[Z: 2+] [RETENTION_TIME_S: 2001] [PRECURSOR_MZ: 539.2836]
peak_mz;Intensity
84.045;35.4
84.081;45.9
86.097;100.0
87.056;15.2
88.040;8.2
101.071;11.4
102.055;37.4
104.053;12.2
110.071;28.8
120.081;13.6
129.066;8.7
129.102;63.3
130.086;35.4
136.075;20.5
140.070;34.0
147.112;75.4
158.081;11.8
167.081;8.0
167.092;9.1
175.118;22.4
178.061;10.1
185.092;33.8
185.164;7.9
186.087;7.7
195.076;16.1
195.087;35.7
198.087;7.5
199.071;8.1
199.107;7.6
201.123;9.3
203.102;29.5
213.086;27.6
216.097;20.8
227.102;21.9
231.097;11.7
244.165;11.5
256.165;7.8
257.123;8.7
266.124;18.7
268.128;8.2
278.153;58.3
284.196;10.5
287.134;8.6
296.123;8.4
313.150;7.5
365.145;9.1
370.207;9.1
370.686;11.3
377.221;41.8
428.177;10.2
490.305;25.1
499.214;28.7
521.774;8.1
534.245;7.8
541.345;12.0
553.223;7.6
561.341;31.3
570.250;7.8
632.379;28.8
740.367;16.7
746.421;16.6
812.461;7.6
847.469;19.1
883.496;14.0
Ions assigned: 84.045 imm E-H2O, 84.081 imm K-NH3, 86.097 imm L/I, 87.056 imm N, 102.055 a1, 104.053 imm M, 129.102 y1-H2O, 130.086 y1-NH3, 147.112 y1, 186.087 NA internal, 198.087 TN-H2O internal, 203.102 a2, 213.086 b2-H2O, 216.097 TN internal, 231.097 b2, 256.165 AAI internal, 257.123 NAA internal, 278.153 y2, 284.196 AIV internal, 287.134 TNA internal, 370.207 NAAI internal, 377.221 y3, 428.177 b4-H2O, 490.305 y4, 499.214 b5-H2O, 561.341 y5, 570.250 b6-H2O, 632.379 y6, 746.421 y7, 847.469 y8
Possible peptides:
1. ETTNAAIVMK, very high
Calculated monoisotopic mass: 1076.5536 Da
Mass error: -0.9 ppm
Backbone bonds with an ion: 8 of 9
Taxon: Sparus aurata
Order not fixed by the main ion series: E1-T2

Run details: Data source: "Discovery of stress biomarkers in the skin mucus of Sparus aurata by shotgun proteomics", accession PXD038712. The material is from Sparus aurata. Digested with trypsin. MS/MS acquired on Q Exactive.